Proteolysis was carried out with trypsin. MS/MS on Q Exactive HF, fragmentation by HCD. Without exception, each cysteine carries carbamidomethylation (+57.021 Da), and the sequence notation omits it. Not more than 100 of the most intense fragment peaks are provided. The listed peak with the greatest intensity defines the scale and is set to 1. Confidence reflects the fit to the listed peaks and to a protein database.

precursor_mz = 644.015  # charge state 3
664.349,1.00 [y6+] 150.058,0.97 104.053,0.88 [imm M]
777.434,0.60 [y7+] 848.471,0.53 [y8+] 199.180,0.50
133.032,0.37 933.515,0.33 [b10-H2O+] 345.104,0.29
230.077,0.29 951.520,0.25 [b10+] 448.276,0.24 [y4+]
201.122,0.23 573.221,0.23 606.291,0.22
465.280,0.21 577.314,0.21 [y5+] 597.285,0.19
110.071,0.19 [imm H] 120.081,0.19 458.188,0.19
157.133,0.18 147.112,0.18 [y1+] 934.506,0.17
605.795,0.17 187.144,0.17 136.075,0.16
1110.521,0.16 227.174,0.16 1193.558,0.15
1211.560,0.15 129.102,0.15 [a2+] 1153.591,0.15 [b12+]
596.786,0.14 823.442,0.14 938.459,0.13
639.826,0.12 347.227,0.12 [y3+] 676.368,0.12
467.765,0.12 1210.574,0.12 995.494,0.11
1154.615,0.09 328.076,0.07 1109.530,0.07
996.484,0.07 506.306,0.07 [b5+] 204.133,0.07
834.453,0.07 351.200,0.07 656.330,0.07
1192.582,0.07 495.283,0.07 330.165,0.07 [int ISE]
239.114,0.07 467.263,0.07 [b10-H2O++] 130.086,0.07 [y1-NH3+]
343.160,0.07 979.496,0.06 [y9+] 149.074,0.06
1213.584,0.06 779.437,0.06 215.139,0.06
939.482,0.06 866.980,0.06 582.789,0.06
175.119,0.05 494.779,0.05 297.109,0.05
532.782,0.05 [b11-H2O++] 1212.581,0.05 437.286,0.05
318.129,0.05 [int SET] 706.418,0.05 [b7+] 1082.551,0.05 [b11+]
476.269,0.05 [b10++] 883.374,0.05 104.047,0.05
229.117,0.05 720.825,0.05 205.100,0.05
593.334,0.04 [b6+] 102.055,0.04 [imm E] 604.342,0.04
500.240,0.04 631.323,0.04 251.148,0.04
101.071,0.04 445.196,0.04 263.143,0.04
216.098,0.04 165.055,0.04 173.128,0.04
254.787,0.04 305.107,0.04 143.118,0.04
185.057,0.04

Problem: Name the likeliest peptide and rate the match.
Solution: VGVLHSLSGTMAISETSLK
Chance of being right: 99%
Alternative assignments: none found